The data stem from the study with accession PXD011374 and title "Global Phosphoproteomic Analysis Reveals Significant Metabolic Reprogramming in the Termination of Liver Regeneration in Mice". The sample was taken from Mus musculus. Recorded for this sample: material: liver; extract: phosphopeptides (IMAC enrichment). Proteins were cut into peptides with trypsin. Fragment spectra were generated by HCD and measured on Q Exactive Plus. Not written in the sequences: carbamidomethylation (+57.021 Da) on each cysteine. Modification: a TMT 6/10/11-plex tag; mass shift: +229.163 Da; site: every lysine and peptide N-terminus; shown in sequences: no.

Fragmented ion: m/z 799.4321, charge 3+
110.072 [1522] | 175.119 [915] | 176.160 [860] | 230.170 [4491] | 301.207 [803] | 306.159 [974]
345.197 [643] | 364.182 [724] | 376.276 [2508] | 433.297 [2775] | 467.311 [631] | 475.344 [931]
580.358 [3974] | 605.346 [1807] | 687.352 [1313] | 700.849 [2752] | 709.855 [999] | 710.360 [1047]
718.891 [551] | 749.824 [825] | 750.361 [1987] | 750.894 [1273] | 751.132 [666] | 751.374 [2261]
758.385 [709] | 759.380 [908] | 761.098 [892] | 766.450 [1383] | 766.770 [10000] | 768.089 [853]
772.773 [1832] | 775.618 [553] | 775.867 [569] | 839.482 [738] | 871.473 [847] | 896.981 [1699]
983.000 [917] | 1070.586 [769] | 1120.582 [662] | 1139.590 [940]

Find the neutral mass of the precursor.
Evaluating 3 × (m/z − 1.00728) gives 2395.274 Da.

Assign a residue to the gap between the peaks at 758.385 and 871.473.
Gap of 113.088 observed, consistent with residue mass 113.084 for leucine or isoleucine (L/I).

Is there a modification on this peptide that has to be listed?
The answer is yes: phosphorylation on S9.

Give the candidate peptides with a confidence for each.
DVQDAIAQS(+79.97)PEKEAK
Certainty: good
Not ruled out: none in contention

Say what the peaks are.
230.170 is tag ion, 345.197 is b1, 376.276 is y1, 467.311 is y4 2+, 580.358 is y6 2+, 687.352 is b4, 758.385 is b5, 766.770 is prec-H3PO4 3+, 871.473 is b6, 1139.590 is b9-H3PO4

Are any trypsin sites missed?
1 found, after K12.

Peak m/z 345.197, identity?
The annotation at m/z 345.197 is b1, which stands for the first residue (D), charge 1+.

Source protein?
SAFB-like transcription modulator (Sltm, Q8CH25), residues 281 to 295.